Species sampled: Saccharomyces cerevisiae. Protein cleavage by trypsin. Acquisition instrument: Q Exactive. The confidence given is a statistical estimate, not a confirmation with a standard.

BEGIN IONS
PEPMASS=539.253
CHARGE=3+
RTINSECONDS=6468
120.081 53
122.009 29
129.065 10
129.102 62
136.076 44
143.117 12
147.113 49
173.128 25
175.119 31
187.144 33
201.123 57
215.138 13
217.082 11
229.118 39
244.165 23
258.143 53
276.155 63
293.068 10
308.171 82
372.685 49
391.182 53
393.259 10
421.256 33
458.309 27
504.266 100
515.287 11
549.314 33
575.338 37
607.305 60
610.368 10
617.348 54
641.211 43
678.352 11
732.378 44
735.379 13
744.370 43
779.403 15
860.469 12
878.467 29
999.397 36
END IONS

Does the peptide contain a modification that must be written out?
Modified: yes (methylthio (MMTS) blocking on C8).

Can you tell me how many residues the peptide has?
It contains 14 residues.

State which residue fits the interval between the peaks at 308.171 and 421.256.
The observed gap, 113.085, agrees with the residue mass of leucine or isoleucine (L/I), 113.084.

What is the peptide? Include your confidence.
1. LGHIQEGC[Methylthio]DILDEK (prob. 99%)

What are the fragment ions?
y1: 147.113
y2: 276.155
y3: 391.182
y4: 504.266
y5: 617.348
y6: 732.378
b3: 308.171
b4: 421.256
b5: 549.314
b6: 678.352
b7: 735.379
b9: 999.397
y1-H2O: 129.102
y2-H2O: 258.143
a2: 143.117
a4: 393.259
DI-CO internal: 201.123
DI internal: 229.118

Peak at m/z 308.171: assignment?
The annotation at m/z 308.171 is b3, which stands for the first 3 residues (LGH), charge 1+.

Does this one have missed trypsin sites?
No, none.

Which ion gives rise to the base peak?
What appears at m/z 504.266 is y4, namely the last 4 residues (LDEK), charge 1+.

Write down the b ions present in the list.
b3, b4, b5, b6, b7 and b9.